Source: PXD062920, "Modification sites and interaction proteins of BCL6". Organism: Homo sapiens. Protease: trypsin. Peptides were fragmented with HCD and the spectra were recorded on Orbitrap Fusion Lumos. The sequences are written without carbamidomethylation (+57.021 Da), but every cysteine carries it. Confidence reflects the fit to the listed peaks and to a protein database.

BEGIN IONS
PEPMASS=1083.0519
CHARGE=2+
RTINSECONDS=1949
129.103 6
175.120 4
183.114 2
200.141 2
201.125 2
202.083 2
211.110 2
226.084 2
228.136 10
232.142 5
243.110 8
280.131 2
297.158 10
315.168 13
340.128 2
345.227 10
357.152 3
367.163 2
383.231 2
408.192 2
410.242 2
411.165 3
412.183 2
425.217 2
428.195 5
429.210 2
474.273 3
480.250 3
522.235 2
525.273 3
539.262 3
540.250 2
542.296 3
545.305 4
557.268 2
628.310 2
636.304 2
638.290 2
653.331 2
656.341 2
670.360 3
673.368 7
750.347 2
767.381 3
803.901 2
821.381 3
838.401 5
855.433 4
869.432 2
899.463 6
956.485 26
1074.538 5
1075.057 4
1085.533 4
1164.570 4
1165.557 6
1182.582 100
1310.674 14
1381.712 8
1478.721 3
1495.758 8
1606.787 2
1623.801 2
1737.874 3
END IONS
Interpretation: LNSLNQNAKPEGPEQAELGR, 99%
Mods: none | Elemental formula: C90H149N29O33 | Precursor mass error: +0.9 ppm | Share of listed intensity explained: 86% | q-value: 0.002 | Observed mass: 2164.089 Da | Termini: one end was not made by the enzyme | Order taken from the database: L1-N2, P13-E14
Identified fragments:
y1: 175.12
y2: 232.14
y3: 345.23
y4: 474.27
y5: 545.31
y6: 673.37
y8: 899.46
y9: 956.49
y10: 1085.53
y11: 1182.58
y12: 1310.67
y13: 1381.71
y14: 1495.76
y15: 1623.80
y16: 1737.87
y16++: 869.43
b2: 228.14
b3: 315.17
b5: 542.30
b6: 670.36
b8: 855.43
y6-NH3: 656.34
y11-H2O: 1164.57
y11-NH3: 1165.56
y14-NH3: 1478.72
y15-NH3: 1606.79
y15-NH3++: 803.90
b2-NH3: 211.11
b3-H2O: 297.16
b4-H2O: 410.24
b5-NH3: 525.27
b6-NH3: 653.33
b7-NH3: 767.38
b8-NH3: 838.40
a2: 200.14
parent-NH3++: 1074.54
internal-SL-H2O: 183.11
internal-SL: 201.13
internal-NS: 202.08
internal-NQ: 243.11
internal-NQN: 357.15
internal-GPEQ: 412.18
internal-NQNA: 428.20
internal-NSLN: 429.21